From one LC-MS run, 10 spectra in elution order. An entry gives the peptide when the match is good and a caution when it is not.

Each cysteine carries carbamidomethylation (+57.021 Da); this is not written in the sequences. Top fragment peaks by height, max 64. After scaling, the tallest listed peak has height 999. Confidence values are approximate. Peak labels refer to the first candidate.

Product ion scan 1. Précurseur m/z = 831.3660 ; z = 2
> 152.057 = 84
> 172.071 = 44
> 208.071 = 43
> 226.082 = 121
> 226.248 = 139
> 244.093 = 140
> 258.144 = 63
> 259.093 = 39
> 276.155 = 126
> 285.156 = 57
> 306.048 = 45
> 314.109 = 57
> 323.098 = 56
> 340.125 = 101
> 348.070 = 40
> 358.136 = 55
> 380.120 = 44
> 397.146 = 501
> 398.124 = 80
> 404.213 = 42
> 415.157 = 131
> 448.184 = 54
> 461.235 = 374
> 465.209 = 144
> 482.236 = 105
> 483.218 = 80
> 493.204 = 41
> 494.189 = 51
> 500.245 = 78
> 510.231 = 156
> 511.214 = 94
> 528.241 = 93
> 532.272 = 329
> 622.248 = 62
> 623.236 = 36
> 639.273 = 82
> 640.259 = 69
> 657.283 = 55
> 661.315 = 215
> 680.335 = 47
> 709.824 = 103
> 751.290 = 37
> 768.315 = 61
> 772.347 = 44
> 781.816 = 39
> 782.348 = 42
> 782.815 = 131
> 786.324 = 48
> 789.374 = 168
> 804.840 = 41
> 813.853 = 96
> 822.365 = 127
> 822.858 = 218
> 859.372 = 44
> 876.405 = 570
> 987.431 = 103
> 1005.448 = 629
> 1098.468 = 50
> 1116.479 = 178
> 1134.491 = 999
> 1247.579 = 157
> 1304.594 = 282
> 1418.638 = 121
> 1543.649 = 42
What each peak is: 172.071 is NG internal, 226.082 is b(2)-H2O, 244.093 is b(2), 258.144 is y(2)-H2O, 259.093 is EE internal, 276.155 is y(2), 285.156 is NGL internal, 340.125 is b(3)-H2O, 358.136 is b(3), 397.146 is b(4)-H2O, 404.213 is y(3), 415.157 is b(4), 461.235 is y(4), 500.245 is a(5), 510.231 is b(5)-H2O, 511.214 is b(5)-NH3, 528.241 is b(5), 532.272 is y(5), 639.273 is b(6)-H2O, 640.259 is b(6)-NH3, 657.283 is b(6), 661.315 is y(6), 709.824 is y(13)^2, 768.315 is b(7)-H2O, 772.347 is y(7)-NH3, 786.324 is b(7), 789.374 is y(7), 822.365 is precursor-H2O^2, 822.858 is precursor-NH3^2, 859.372 is y(8)-NH3, 876.405 is y(8), 987.431 is y(9)-H2O, 1005.448 is y(9), 1116.479 is y(10)-H2O, 1134.491 is y(10), 1247.579 is y(11), 1304.594 is y(12), 1418.638 is y(13)
Best candidate: ENNGLEESQEAGQEK 0.99
Calculated monoisotopic mass: 1660.7176 Da
Precursor error: -0.1 ppm
Intensity explained: 80%
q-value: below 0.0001

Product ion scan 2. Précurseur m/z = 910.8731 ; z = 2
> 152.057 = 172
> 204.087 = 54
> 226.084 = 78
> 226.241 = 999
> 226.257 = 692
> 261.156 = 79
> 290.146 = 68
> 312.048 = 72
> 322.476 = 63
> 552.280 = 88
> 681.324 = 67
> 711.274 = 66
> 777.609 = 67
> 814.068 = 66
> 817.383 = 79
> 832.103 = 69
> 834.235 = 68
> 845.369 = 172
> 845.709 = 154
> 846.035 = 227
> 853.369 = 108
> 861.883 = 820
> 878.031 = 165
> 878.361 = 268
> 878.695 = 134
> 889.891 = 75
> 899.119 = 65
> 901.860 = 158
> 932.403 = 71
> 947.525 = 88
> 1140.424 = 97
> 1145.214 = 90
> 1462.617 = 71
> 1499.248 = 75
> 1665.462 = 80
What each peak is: 261.156 is y(2), 552.280 is y(4), 681.324 is y(5), 861.883 is precursor-H3PO4^2, 901.860 is precursor-H2O^2, 1140.424 is b(10), 1462.617 is b(13)-H3PO4
Best candidate: AARDS(ph)DDSEIEYQNK 0.40 / AARDSDDS(ph)EIEYQNK 0.20
Positional isomers that this scan does not fully resolve.

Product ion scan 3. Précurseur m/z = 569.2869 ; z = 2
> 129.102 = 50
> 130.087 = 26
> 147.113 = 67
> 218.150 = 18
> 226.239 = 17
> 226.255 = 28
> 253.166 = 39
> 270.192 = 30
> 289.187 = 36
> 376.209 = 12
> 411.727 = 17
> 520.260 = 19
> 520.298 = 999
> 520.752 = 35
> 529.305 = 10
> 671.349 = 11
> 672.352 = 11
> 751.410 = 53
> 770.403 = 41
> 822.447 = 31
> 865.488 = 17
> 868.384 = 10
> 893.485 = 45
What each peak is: 129.102 is y(1)-H2O, 130.087 is y(1)-NH3, 147.113 is y(1), 218.150 is y(2), 253.166 is b(2)-NH3, 270.192 is b(2), 289.187 is y(3), 376.209 is b(7)-H3PO4^2, 411.727 is b(8)-H3PO4^2, 520.298 is precursor-H3PO4^2, 751.410 is b(7)-H3PO4, 770.403 is y(8)-H3PO4, 822.447 is b(8)-H3PO4, 868.384 is y(8), 893.485 is b(9)-H3PO4
Best candidate: LRPTVS(ph)DAAK 0.60 / LRPT(ph)VSDAAK 0.30
Positional isomers that this scan does not fully resolve.

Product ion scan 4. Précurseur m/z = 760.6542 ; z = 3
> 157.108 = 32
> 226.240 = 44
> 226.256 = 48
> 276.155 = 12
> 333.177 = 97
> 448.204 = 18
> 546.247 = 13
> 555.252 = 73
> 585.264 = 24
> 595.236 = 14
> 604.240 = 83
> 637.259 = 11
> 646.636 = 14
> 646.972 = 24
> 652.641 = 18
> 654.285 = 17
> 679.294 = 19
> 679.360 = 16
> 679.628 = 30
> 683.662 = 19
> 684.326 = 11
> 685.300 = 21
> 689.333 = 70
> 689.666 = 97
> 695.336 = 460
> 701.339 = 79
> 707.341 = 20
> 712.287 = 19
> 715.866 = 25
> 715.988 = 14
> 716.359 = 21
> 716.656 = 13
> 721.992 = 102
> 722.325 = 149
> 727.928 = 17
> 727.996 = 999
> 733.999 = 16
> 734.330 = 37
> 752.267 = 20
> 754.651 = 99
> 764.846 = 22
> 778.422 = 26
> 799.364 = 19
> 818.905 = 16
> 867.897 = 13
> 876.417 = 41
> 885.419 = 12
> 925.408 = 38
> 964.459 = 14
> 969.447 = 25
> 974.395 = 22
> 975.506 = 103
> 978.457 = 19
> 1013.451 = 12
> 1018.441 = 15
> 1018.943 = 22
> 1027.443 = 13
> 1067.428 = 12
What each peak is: 276.155 is y(2), 333.177 is y(3), 448.204 is y(4), 555.252 is y(10)-H3PO4^2, 585.264 is y(5), 595.236 is y(10)-H2O^2, 604.240 is y(10)^2, 654.285 is y(6)-H3PO4, 679.360 is b(5), 707.341 is b(11)^2, 715.866 is b(12)-H3PO4^2, 727.996 is precursor-H3PO4^3, 752.267 is y(6), 754.651 is precursor-H2O^3, 764.846 is b(12)^2, 778.422 is b(6), 799.364 is b(13)-H3PO4^2, 867.897 is b(14)-H3PO4^2, 925.408 is y(8)-H3PO4, 974.395 is b(15)^2, 975.506 is b(8)-H3PO4, 1013.451 is y(17)-H3PO4^2, 1018.441 is b(17)-H3PO4^2, 1018.943 is b(17)-H3PO4^2 iso1, 1067.428 is b(17)^2
Best candidate: RPVYYVQS(ph)PSRDS(ph)HDGEK 0.90 / RPVYYVQS(ph)PS(ph)RDSHDGEK 0.05
Positional isomers that this scan does not fully resolve.
Calculated monoisotopic mass: 2278.9409 Da
Precursor error: -0.1 ppm
Intensity explained: 54%
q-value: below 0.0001

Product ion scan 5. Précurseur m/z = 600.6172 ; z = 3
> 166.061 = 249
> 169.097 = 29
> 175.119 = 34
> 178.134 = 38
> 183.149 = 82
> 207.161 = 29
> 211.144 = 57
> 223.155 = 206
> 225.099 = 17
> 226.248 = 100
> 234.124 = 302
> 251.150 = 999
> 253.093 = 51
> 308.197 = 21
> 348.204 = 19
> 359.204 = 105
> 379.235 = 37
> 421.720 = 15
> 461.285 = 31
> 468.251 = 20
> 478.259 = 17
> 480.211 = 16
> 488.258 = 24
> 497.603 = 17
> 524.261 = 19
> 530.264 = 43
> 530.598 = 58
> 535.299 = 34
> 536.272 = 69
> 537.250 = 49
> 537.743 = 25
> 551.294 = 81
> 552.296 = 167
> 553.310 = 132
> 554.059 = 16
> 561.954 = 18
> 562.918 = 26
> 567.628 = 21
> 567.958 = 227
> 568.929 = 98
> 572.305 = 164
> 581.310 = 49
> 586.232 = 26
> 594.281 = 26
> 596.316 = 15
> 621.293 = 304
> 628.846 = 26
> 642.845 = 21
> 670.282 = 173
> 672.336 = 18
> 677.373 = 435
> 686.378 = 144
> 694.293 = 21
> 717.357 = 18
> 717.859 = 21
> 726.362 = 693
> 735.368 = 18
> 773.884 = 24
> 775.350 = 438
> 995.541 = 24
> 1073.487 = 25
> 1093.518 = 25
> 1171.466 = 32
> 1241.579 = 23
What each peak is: 169.097 is PA internal, 175.119 is y(1), 183.149 is PL-CO internal, 211.144 is PL internal, 223.155 is a(2), 251.150 is b(2), 308.197 is PLP internal, 348.204 is b(3), 359.204 is y(3), 379.235 is PLPA internal, 461.285 is b(4), 537.250 is y(10)-H3PO4^2, 562.918 is y(15)^3, 567.958 is precursor-H3PO4^3, 586.232 is y(10)^2, 596.316 is y(6)-H3PO4, 621.293 is y(12)-H3PO4^2, 670.282 is y(12)^2, 672.336 is b(13)-H3PO4^2, 694.293 is y(6), 726.362 is y(14)-H3PO4^2, 775.350 is y(14)^2, 1073.487 is y(10)-H3PO4, 1171.466 is y(10), 1241.579 is y(12)-H3PO4
Best candidate: LHPLPAPGS(ph)RPAS(ph)PSR 0.99
Calculated monoisotopic mass: 1798.8281 Da
Precursor error: +0.9 ppm
Intensity explained: 58%
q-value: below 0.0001

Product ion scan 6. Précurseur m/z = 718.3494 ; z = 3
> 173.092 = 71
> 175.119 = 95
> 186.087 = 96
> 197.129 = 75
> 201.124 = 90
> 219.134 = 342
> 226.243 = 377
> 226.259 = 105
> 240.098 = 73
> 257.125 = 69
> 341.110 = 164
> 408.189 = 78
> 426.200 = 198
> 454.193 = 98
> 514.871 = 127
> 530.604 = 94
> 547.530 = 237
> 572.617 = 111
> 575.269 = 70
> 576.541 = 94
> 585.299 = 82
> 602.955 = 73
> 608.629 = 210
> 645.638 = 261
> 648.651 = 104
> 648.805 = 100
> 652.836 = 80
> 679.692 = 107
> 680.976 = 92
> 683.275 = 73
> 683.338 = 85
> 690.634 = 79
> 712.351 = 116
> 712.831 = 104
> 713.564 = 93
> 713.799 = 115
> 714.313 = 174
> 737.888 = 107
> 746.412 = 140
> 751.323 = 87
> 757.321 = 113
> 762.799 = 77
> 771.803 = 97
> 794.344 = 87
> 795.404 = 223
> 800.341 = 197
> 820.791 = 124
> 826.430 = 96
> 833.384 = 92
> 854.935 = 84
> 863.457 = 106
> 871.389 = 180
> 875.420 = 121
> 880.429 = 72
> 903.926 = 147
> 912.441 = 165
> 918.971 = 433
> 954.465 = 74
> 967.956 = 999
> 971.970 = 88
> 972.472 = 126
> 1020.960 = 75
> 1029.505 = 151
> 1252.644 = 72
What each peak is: 201.124 is y(2)-H2O, 219.134 is y(2), 585.299 is b(7)-H3PO4, 652.836 is b(13)^2, 683.275 is b(7), 712.351 is precursor-H2O^3, 737.888 is b(15)^2, 746.412 is b(16)-H3PO4^2, 795.404 is b(16)^2, 826.430 is b(17)-H3PO4^2, 854.935 is b(18)-H3PO4^2, 875.420 is b(17)^2, 903.926 is b(18)^2, 918.971 is b(19)-H3PO4^2, 967.956 is b(19)^2, 1029.505 is y(10)-H2O
Best candidate: VGSS(ph)SGKPTKPVVVADCGQLS 0.30 / VGSSS(ph)GKPTKPVVVADCGQLS 0.30 / VGS(ph)SSGKPTKPVVVADCGQLS 0.25
Positional isomers that this scan does not fully resolve.

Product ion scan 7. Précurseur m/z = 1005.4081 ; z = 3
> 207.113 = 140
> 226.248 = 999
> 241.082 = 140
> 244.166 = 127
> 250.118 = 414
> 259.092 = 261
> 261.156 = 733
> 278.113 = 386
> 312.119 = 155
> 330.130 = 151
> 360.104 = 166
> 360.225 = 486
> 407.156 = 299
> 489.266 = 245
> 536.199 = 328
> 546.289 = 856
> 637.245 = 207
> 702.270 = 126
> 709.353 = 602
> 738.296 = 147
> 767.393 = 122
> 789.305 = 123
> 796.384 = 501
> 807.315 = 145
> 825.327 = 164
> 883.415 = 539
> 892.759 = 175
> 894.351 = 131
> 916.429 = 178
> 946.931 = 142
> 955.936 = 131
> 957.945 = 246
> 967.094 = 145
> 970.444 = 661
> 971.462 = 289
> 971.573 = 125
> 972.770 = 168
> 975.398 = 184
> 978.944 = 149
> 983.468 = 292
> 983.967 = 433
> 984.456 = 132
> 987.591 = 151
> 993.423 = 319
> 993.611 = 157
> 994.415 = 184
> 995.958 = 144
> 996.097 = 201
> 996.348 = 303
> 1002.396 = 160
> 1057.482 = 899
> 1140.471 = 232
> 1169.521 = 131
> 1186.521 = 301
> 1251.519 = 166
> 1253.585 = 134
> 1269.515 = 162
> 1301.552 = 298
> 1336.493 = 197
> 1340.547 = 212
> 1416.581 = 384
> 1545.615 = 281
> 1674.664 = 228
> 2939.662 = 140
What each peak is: 241.082 is EE-H2O internal, 250.118 is a(2), 259.092 is EE internal, 261.156 is y(2), 278.113 is b(2), 312.119 is EEA-H2O internal, 330.130 is EEA internal, 360.104 is EDD internal, 360.225 is y(3), 407.156 is b(3), 489.266 is y(4), 536.199 is b(4), 546.289 is y(5), 637.245 is b(5), 709.353 is y(6), 738.296 is b(6), 796.384 is y(7), 807.315 is b(7)-H2O, 825.327 is b(7), 883.415 is y(8), 894.351 is b(8)-H2O, 970.444 is y(9), 993.423 is b(9)-H2O, 1002.396 is y(18)^2, 1057.482 is y(10), 1140.471 is b(10), 1186.521 is y(11), 1269.515 is b(11), 1301.552 is y(12), 1340.547 is b(12), 1416.581 is y(13), 1545.615 is y(14), 1674.664 is y(15)
Best candidate: NYEETTSSVEEAEEDDESSSSYGEVNK 0.99
Calculated monoisotopic mass: 3013.1956 Da
Precursor error: +2.3 ppm
Intensity explained: 64%
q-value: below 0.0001

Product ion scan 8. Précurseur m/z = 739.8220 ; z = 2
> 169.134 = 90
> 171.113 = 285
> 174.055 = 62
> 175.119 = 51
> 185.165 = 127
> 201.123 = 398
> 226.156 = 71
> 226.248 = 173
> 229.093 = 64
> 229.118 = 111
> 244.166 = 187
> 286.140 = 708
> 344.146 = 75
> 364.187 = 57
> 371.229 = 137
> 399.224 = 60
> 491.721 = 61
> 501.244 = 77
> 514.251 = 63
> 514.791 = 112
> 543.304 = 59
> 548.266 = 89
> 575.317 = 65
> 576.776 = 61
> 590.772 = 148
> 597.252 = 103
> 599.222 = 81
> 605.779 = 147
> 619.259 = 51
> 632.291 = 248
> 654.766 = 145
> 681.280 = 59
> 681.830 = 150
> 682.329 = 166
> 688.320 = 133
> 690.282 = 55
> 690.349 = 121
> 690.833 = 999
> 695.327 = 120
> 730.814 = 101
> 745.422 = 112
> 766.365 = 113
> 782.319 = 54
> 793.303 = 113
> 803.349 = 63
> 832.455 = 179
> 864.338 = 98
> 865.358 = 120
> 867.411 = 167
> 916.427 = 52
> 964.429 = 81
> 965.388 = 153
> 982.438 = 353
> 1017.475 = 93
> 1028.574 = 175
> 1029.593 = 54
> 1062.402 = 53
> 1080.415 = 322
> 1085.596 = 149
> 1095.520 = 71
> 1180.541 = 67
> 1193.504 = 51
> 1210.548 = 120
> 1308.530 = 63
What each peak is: 171.113 is b(2), 201.123 is y(2)-H3PO4, 229.118 is LD internal, 286.140 is b(3), 344.146 is DID internal, 364.187 is y(3)-H3PO4, 371.229 is a(4), 399.224 is b(4), 491.721 is y(9)-H3PO4^2, 501.244 is y(4)-H3PO4, 514.251 is b(5), 548.266 is y(10)-H3PO4^2, 590.772 is b(11)^2, 597.252 is y(10)^2, 599.222 is y(4), 605.779 is y(11)-H3PO4^2, 632.291 is b(12)-H3PO4^2, 654.766 is y(11)^2, 681.280 is b(12)^2, 690.833 is precursor-H3PO4^2, 695.327 is y(6)-H3PO4, 730.814 is precursor-H2O^2, 766.365 is y(7)-H3PO4, 793.303 is y(6), 864.338 is y(7), 867.411 is y(8)-H3PO4, 965.388 is y(8), 982.438 is y(9)-H3PO4, 1017.475 is b(10), 1062.402 is y(9)-H2O, 1080.415 is y(9), 1095.520 is y(10)-H3PO4, 1180.541 is b(11), 1193.504 is y(10), 1210.548 is y(11)-H3PO4, 1308.530 is y(11)
Best candidate: GLDIDTAGHHYT(ph)V 0.99
Calculated monoisotopic mass: 1477.6239 Da
Precursor error: +3.8 ppm
Intensity explained: 68%
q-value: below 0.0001

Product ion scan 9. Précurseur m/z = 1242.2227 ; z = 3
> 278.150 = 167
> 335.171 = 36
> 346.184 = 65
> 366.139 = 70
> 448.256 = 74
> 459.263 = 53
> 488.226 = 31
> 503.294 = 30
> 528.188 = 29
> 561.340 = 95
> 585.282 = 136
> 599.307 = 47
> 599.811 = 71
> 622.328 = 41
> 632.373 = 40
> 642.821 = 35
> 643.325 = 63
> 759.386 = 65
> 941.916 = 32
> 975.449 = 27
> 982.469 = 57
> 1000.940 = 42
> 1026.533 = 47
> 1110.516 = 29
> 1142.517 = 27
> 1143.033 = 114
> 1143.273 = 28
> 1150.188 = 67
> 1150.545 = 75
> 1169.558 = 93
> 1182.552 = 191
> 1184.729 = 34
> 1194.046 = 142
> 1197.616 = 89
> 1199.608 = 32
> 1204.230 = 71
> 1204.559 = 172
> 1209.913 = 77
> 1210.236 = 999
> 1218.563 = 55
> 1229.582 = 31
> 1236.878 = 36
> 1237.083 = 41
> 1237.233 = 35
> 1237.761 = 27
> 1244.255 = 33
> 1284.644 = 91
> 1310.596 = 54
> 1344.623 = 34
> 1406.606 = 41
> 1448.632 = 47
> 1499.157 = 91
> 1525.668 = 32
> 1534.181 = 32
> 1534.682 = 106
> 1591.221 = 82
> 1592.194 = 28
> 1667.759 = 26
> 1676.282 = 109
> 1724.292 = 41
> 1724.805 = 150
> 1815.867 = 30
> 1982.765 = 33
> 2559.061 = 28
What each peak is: 278.150 is b(3)-H3PO4, 335.171 is b(4)-H3PO4, 346.184 is y(3), 448.256 is b(5)-H3PO4, 459.263 is y(4), 561.340 is b(6)-H3PO4, 599.307 is y(10)^2, 622.328 is y(5), 632.373 is b(7)-H3PO4, 642.821 is y(11)^2, 759.386 is y(6), 1142.517 is y(20)^2, 1197.616 is y(10), 1284.644 is y(11)
Best candidate: T(ph)PPGLLATCDTSFPENEESNTVSPQNVHYIGNR 0.80 / TPPGLLATCDTS(ph)FPENEESNTVSPQNVHYIGNR 0.05
Positional isomers that this scan does not fully resolve.

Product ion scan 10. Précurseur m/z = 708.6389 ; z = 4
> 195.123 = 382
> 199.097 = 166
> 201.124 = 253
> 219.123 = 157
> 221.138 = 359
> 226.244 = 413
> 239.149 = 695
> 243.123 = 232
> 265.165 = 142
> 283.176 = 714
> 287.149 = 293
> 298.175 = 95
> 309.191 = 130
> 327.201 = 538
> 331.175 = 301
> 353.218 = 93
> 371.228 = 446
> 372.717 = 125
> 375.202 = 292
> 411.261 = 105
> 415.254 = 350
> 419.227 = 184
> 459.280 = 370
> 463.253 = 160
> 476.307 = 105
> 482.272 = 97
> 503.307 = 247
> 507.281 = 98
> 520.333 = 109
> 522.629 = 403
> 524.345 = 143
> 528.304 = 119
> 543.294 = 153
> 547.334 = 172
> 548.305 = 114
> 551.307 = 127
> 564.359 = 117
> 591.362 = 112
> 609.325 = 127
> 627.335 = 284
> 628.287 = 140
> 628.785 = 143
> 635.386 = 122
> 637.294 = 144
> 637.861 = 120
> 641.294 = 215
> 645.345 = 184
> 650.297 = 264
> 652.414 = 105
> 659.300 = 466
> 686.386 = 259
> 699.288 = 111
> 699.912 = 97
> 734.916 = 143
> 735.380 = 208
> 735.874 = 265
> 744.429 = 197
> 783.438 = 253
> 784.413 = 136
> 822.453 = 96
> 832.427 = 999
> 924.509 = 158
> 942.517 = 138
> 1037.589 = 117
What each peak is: 201.124 is b(2), 298.175 is IPS internal, 372.717 is y(7)^2, 411.261 is IPSI internal, 524.345 is PSIIL internal, 543.294 is PPPPPG internal, 548.305 is y(5), 627.335 is b(6)-H2O, 637.861 is y(13)-H3PO4^2, 645.345 is b(6), 686.386 is y(14)-H3PO4^2, 734.916 is y(15)-H3PO4^2, 735.380 is y(14)^2, 744.429 is y(7), 783.438 is y(16)-H3PO4^2, 832.427 is y(16)^2, 924.509 is b(9)-H2O, 942.517 is b(9), 1037.589 is b(10)-H2O
Best candidate: SIETTIPSIILPPPPPGPLS(ph)PVTTAQK 0.90
Calculated monoisotopic mass: 2830.5133 Da
Precursor error: +4.6 ppm
Intensity explained: 28%
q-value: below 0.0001

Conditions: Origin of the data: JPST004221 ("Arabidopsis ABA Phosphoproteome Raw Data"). Sample from Arabidopsis thaliana. Conditions of this sample: strain: Col-0; genotype: wild type; material: shoot; treatment: abscisic acid (ABA); dose: 50 µM; time: 90 min; extract: phosphopeptide enrichment (HAMMOC). Digestion: trypsin. How were the spectra acquired? On Q Exactive, using HCD.